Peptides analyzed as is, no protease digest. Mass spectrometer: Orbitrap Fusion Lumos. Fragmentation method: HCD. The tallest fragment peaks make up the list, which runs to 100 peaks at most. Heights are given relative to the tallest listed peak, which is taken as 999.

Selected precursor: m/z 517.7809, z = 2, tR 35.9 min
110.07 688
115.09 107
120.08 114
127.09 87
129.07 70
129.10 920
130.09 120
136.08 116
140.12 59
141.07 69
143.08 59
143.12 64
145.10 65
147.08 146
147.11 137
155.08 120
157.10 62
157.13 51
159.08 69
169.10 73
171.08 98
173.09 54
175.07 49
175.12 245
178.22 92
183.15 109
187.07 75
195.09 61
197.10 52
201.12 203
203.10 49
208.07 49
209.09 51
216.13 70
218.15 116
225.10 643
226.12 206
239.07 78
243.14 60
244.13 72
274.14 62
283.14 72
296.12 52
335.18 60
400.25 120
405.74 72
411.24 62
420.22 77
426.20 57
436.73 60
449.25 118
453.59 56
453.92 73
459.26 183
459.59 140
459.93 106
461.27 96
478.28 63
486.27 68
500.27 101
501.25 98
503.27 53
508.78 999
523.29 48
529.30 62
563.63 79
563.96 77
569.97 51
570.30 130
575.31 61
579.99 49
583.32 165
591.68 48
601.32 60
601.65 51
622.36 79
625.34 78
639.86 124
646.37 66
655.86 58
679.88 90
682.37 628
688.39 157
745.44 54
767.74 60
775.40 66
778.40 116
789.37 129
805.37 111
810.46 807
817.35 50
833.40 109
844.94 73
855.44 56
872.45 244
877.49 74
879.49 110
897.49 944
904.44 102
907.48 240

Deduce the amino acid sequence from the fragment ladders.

Converting the precursor at m/z 517.7809 (2+) to neutral mass gives 1033.547 Da.

Beginning at water plus a proton (19.018), read the y ions from the C-terminus:
y1 175.12: +156.10 = R
y 478.28: +303.16 = perhaps F + R (order unknown)
y 625.34: +147.06 = F
y 682.37: +57.03 = G
y 810.46: +128.09 = K
y 897.49: +87.03 = S
Subtracting the last y ion from MH+: 137.06 = H

Partial sequence: HSKGF<gap 303.16>R.

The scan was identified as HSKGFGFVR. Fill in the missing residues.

GFV accounts for the 303.16 gap (calc. 303.158).
The peptide's calculated mass is 1033.546 Da.

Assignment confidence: almost certain, 99%
What each peak is:
m/z 175.12: y1+
m/z 478.28: y4+
m/z 625.34: y5+
m/z 682.37: y6+
m/z 810.46: y7+
m/z 405.74: y7++
m/z 897.49: y8+
m/z 449.25: y8++
m/z 225.10: b2+
m/z 879.49: y8-H2O+
m/z 335.18: b3-H2O+
m/z 197.10: a2+
m/z 508.78: prec-H2O++
m/z 216.13: int. SK
m/z 420.22: int. SKGF
m/z 110.07: imm H
m/z 120.08: imm F